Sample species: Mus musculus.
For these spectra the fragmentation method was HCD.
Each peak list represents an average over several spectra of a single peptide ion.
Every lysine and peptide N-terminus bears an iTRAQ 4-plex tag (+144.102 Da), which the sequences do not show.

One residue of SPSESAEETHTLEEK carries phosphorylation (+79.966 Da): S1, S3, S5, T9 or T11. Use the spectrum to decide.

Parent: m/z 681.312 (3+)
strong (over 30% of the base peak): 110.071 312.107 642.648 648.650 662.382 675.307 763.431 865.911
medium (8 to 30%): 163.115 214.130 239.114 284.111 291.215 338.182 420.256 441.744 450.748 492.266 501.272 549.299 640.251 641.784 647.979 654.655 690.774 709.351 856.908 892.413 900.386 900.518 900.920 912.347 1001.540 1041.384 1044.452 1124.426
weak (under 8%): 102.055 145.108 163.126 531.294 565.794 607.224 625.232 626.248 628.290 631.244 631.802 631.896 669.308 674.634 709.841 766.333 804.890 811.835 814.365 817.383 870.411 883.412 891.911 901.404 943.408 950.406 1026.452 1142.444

The site is S1: S[Phospho]PSESAEETHTLEEK. Judged by b1 at 312.107, y13^2 at 817.383 and y14^2 at 865.911, the fit is to S1 and not to S3. Checked against b1 at 312.107, y11^2 at 709.351 and y14^2 at 865.911: S1 fits, no fit for S5. A fit to b1 at 312.107, y7^2 at 501.272 and y14^2 at 865.911 is obtained with S1 and not with T9.

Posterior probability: 99%
What each peak is:
- 102.06: immonium E
- 110.07: immonium H
- 145.11: whole tag
- 239.11: int(TH)
- 284.11: a1
- 291.22: y1
- 312.11: b1
- 420.26: y2
- 441.74: y6-H2O^2
- 450.75: y6^2
- 492.27: y7-H2O^2
- 501.27: y7^2
- 531.29: y3-H2O
- 549.30: y3
- 565.79: y8^2
- 607.22: b4-H2O
- 625.23: b4
- 631.24: b10-H2O^2
- 640.25: b10^2
- 641.78: b11-H3PO4^2
- 648.65: parent-H3PO4^3
- 662.38: y4
- 675.31: parent-H2O^3
- 690.77: b11^2
- 709.35: y11^2
- 709.84: y11^2 iso1
- 763.43: y5
- 811.84: b13^2
- 814.37: b7-H3PO4
- 817.38: y13^2
- 856.91: y14-H2O^2
- 865.91: y14^2
- 912.35: b7
- 943.41: b8-H3PO4
- 1001.54: y7
- 1041.38: b8
- 1044.45: b9-H3PO4
- 1124.43: b9-H2O
- 1142.44: b9